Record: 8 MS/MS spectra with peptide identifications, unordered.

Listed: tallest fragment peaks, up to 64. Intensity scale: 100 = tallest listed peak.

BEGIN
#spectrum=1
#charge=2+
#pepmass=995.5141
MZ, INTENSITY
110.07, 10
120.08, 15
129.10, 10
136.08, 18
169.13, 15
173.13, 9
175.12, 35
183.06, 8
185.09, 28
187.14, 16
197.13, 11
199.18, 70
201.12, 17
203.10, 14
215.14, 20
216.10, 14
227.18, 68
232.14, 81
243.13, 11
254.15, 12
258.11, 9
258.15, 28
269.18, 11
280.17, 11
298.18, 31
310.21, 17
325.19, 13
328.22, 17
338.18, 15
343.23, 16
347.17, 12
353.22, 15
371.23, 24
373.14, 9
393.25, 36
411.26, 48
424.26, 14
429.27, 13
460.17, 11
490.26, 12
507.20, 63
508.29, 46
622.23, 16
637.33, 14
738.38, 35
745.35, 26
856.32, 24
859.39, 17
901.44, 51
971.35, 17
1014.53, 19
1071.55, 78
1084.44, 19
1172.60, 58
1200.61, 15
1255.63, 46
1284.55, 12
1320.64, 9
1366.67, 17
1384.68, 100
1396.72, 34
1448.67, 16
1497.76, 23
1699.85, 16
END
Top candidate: LITTIEM(ox)TGLYTEGLYR
Certainty: 99%
Close rivals: none close
Backbone bonds with an ion: 13 of 16 | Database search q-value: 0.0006 | Precursor neutral mass: 1989.014 Da
Peak annotations: y1 = 175.12; y2 = 338.18; y4 = 508.29; y5 = 637.33; y6 = 738.38; y7 = 901.44; y8 = 1014.53; y9 = 1071.55; y10 = 1172.60; y12 = 1448.67; b2 = 227.18; b3 = 328.22; b4 = 429.27; y11-CH4SO = 1255.63; y12-CH4SO = 1384.68; y13-CH4SO = 1497.76; y15-CH4SO = 1699.85; b3-H2O = 310.21; b4-H2O = 411.26; a2 = 199.18; Imm-Y = 136.08

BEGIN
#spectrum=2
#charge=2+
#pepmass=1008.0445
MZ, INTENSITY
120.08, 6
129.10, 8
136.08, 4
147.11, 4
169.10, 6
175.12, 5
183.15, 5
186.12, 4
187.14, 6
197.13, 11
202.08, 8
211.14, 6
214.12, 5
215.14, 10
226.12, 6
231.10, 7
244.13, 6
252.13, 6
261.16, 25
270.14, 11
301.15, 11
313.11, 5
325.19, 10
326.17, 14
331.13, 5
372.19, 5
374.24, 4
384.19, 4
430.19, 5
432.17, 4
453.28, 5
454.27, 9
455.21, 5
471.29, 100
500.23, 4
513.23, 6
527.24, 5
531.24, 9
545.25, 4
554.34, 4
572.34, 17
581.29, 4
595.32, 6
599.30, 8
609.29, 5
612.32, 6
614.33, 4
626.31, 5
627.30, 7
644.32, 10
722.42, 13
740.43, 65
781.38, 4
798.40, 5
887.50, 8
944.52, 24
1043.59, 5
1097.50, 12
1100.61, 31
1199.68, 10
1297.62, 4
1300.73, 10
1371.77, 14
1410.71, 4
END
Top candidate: LTESNVATVGVGFPATPLNK
Certainty: 99%
Close rivals: none close
Backbone bonds with an ion: 15 of 19 | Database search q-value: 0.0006 | Precursor neutral mass: 2014.074 Da
Peak annotations: y1 = 147.11; y2 = 261.16; y3 = 374.24; y4 = 471.29; y5 = 572.34; y7 = 740.43; y8 = 887.50; y9 = 944.52; y10 = 1043.59; y11 = 1100.61; y12 = 1199.68; y13 = 1300.73; y14 = 1371.77; b2 = 215.14; b5 = 545.25; b6 = 644.32; y1-H2O = 129.10; y2-NH3 = 244.13; y4-H2O = 453.28; y4-NH3 = 454.27; y7-H2O = 722.42; b2-H2O = 197.13; b3-H2O = 326.17; b5-H2O = 527.24; b6-H2O = 626.31; b6-NH3 = 627.30; b8-H2O = 798.40; a2 = 187.14; int PA = 169.10; int PL-CO = 183.15; int NV-CO = 186.12; int SN = 202.08; int PL = 211.14; int NV = 214.12; int TE = 231.10; int PAT-H2O = 252.13; int PAT = 270.14; int SNV = 301.15; int ESN-H2O = 313.11; int PLN = 325.19; int ESN = 331.13; int SNVA = 372.19; int ESNV = 430.19; int TESN = 432.17; Imm-F = 120.08

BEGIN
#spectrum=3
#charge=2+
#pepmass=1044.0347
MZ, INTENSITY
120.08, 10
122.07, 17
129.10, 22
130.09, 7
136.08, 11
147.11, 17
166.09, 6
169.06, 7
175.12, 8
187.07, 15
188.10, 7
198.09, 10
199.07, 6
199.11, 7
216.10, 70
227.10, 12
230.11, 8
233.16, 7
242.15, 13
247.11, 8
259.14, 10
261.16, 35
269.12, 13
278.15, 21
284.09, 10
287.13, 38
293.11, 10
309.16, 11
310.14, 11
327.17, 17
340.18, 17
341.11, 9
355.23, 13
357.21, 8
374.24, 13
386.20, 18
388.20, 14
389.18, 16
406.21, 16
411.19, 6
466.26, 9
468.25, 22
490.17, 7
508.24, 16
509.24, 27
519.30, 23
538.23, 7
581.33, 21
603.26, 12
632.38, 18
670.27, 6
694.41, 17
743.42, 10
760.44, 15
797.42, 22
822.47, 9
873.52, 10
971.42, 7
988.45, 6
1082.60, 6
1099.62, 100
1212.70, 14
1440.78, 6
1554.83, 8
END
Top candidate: NTAVM(ox)NNNLPEIQLLQMK
Certainty: 99%
Close rivals: none close
Backbone bonds with an ion: 14 of 17 | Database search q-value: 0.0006 | From protein: Mitochondrial inner membrane protein OXA1L (LOC118274165, A0A2H1WF98) | Protein positions: 145-162 | Precursor neutral mass: 2086.055 Da
Peak annotations: y1 = 147.11; y2 = 278.15; y3 = 406.21; y4 = 519.30; y5 = 632.38; y6 = 760.44; y7 = 873.52; y9 = 1099.62; y10 = 1212.70; y12 = 1440.78; y13 = 1554.83; b2 = 216.10; b3 = 287.13; b4 = 386.20; b9 = 988.45; y1-H2O = 129.10; y1-NH3 = 130.09; y3-H2O = 388.20; y3-NH3 = 389.18; y6-NH3 = 743.42; y9-NH3 = 1082.60; b2-H2O = 198.09; b2-NH3 = 199.07; b3-H2O = 269.12; b9-NH3 = 971.42; a2 = 188.10; a3 = 259.14; int PE-CO = 199.11; int PE = 227.10; int IQ = 242.15; int VM(ox) = 247.11; int LPE = 340.18; int IQL = 355.23; int PEIQ = 468.25; int M(ox)NNN = 490.17; int PEIQL = 581.33; int PEIQLL = 694.41

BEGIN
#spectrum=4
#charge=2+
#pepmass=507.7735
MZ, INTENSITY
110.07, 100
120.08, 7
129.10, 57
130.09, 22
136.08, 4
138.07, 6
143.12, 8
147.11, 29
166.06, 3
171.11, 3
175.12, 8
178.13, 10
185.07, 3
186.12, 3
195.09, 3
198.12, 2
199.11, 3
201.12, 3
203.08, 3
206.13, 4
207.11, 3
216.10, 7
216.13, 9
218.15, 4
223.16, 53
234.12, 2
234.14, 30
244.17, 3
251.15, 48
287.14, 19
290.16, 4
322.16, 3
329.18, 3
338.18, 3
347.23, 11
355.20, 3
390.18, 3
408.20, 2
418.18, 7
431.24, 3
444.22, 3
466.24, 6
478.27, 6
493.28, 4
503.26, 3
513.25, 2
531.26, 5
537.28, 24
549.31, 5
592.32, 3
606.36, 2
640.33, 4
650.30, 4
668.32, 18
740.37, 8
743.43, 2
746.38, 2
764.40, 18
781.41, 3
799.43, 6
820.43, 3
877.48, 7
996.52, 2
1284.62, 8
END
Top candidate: HLSQAMLSK
Certainty: 99%
Close rivals: none close
Backbone bonds with an ion: 8 of 8 | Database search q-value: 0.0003 | Precursor neutral mass: 1013.532 Da
Peak annotations: y1 = 147.11; y2 = 234.14; y3 = 347.23; y4 = 478.27; y5 = 549.31; y7 = 764.40; y8 = 877.48; b2 = 251.15; b3 = 338.18; b4 = 466.24; b5 = 537.28; b6 = 668.32; b7 = 781.41; y1-H2O = 129.10; y1-NH3 = 130.09; y2-H2O = 216.13; y7-H2O = 746.38; a2 = 223.16; a6 = 640.33; int LS = 201.12; int AM = 203.08; int SQ = 216.10; int SQA = 287.14; int LSQ = 329.18; int SQAM = 418.18; Imm-H = 110.07

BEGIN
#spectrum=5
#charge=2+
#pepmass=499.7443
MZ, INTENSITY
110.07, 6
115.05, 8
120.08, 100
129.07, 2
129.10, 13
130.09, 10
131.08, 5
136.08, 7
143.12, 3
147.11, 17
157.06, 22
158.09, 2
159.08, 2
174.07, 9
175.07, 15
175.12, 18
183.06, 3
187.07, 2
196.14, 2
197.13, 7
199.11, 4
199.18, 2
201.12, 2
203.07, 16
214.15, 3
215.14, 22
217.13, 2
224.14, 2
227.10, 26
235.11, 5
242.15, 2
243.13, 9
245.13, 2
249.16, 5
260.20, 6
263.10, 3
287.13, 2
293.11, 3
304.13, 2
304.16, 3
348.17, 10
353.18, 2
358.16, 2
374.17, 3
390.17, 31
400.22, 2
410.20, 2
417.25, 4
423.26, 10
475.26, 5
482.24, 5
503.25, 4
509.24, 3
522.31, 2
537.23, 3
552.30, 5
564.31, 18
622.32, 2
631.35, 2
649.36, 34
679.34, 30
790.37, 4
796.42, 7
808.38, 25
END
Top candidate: SDFPEYIK
Certainty: 99%
Close rivals: none close
Backbone bonds with an ion: 6 of 7 | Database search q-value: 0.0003 | From protein: RNA helicase (LOC118272656, A0A9R0D9B2) | Protein positions: 102-109 | Precursor neutral mass: 997.474 Da
Peak annotations: y1 = 147.11; y2 = 260.20; y3 = 423.26; y4 = 552.30; y5 = 649.36; y6 = 796.42; b2 = 203.07; y1-H2O = 129.10; y1-NH3 = 130.09; a2 = 175.07; int FPE = 374.17; int PEY = 390.17; int PEYI = 503.25; int FPEY = 537.23; Imm-F = 120.08; Imm-Y = 136.08

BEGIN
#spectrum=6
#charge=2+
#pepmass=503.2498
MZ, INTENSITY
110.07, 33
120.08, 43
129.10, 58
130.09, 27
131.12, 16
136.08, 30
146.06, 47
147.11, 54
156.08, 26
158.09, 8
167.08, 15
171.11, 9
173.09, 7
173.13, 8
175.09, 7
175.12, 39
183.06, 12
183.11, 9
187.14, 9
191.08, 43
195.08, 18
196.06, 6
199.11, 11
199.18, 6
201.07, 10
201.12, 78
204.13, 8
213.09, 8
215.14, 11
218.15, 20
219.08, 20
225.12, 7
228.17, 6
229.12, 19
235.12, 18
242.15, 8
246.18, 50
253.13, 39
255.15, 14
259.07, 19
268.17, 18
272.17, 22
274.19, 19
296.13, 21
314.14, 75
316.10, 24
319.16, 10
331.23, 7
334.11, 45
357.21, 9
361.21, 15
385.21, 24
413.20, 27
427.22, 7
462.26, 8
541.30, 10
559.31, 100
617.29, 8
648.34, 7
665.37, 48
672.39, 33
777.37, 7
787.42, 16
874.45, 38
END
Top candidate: MSDLPTDVK
Certainty: 99%
Close rivals: none close
Backbone bonds with an ion: 8 of 8 | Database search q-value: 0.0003 | From protein: Phosphopantothenoylcysteine decarboxylase (LOC118268828, A0A2H1WRW2) | Protein positions: 57-65 | Precursor neutral mass: 1004.485 Da
Peak annotations: y1 = 147.11; y2 = 246.18; y3 = 361.21; y4 = 462.26; y5 = 559.31; y6 = 672.39; y7 = 787.42; y8 = 874.45; b2 = 219.08; b3 = 334.11; y1-H2O = 129.10; y1-NH3 = 130.09; y2-H2O = 228.17; y5-H2O = 541.30; y7-H2O^2 = 385.21; b2-H2O = 201.07; b3-H2O = 316.10; a2 = 191.08; int PTD-H2O = 296.13; int PTD = 314.14; int SDLP = 413.20; int DLPT = 427.22

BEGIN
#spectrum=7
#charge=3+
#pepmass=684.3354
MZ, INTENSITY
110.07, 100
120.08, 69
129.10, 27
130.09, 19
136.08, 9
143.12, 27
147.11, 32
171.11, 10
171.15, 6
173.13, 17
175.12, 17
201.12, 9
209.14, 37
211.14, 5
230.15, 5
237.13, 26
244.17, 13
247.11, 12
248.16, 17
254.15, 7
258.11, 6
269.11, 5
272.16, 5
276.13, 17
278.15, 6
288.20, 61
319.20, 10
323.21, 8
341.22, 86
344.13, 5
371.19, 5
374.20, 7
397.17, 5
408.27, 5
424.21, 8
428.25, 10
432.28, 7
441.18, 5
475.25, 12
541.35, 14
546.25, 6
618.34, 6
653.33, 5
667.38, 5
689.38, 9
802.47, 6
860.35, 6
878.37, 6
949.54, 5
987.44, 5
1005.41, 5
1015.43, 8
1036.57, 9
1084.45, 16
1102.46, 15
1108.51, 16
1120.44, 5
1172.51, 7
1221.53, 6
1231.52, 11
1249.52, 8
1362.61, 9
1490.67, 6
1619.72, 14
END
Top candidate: HVM(ox)EYTTHSFLAGELATK
Certainty: 99%
Close rivals: none close
Backbone bonds with an ion: 12 of 17 | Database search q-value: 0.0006 | Precursor neutral mass: 2049.984 Da
Peak annotations: y1 = 147.11; y2 = 248.16; y3 = 319.20; y4 = 432.28; y6 = 618.34; y7 = 689.38; y8 = 802.47; y9 = 949.54; y10 = 1036.57; b2 = 237.13; b7 = 878.37; b8 = 1015.43; b9 = 1102.46; b10 = 1249.52; b11 = 1362.61; b13 = 1490.67; b14 = 1619.72; y1-H2O = 129.10; y1-NH3 = 130.09; y2-H2O = 230.15; y5-H2O^2 = 272.16; b7-H2O = 860.35; b9-H2O = 1084.45; b10-H2O = 1231.52; a2 = 209.14; a8 = 987.44; a10 = 1221.53; int AGE = 258.11; int LAGE = 371.19; Imm-H = 110.07; Imm-F = 120.08; Imm-Y = 136.08

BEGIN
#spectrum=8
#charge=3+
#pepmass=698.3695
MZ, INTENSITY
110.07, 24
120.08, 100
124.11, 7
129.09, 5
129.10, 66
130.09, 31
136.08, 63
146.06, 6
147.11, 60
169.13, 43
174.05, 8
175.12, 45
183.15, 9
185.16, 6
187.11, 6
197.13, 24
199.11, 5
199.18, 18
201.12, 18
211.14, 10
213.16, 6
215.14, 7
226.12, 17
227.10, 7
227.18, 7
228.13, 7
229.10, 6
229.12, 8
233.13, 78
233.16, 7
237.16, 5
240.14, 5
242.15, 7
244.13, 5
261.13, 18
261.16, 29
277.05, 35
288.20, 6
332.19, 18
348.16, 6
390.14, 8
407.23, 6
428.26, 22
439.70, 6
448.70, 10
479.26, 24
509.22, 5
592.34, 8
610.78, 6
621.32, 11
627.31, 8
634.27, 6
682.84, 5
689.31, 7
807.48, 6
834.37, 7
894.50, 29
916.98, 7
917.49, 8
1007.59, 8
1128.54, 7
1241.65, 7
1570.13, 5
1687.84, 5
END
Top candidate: M(ox)LSEDELRDAVLLIFANK
Certainty: 90%
Close rivals: none close
Backbone bonds with an ion: 8 of 17 | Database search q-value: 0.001 | From protein: ADP-ribosylation factor (LOC118269187, A0A2H1VH34) | Protein positions: 110-127 | Precursor neutral mass: 2092.087 Da
Peak annotations: y1 = 147.11; y2 = 261.16; y3 = 332.19; y4 = 479.26; y4^2 = 240.14; y5 = 592.34; b2 = 261.13; b3 = 348.16; b7 = 834.37; b16^2 = 916.98; y1-H2O = 129.10; y1-NH3 = 130.09; y2-NH3 = 244.13; b2-CH4SO = 197.13; a2 = 233.13; Imm-F = 120.08

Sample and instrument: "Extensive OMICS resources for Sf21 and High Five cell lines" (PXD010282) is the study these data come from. The study covers Spodoptera frugiperda and Trichoplusia ni. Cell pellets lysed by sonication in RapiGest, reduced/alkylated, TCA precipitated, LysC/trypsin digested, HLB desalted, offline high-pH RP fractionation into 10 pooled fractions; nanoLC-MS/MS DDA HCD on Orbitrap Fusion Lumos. The sample was digested using trypsin. Where isotope peaks gave a fragment's charge, it was converted to its singly charged m/z.